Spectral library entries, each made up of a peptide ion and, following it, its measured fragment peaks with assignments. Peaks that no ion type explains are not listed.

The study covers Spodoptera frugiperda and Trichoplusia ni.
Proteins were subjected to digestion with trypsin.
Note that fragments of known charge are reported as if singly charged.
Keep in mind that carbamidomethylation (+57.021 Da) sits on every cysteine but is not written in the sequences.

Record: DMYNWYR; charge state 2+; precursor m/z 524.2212
136.076 268 immonium Y
159.092 22 immonium W
175.119 97 y1
219.080 450 a2
229.064 31 b2-H2O
247.075 115 b2
273.135 17 int(NW-CO)
278.114 46 int(YN)
301.129 14 int(NW)
321.156 44 y2-NH3
338.183 83 y2
392.676 19 y5-NH3^2
410.137 16 b3
464.192 19 int(YNW)
507.230 22 y3-NH3
621.282 66 y4-NH3
638.305 525 y4
784.343 85 y5-NH3
801.368 999 y5
Conf.: 90%

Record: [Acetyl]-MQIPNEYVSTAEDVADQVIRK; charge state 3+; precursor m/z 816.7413
146.063 39 a1
174.058 290 b1
212.102 86 int(PN)
302.117 513 b2
341.146 255 int(PNE)
504.207 240 int(PNEY)
643.428 170 y5
829.477 67 y7
1043.581 76 y9
1172.614 93 y10
1243.664 168 y11
1344.715 57 y12
1431.756 353 y13
1530.828 85 y14
1693.860 66 y15
2034.024 999 y18
Conf.: 99%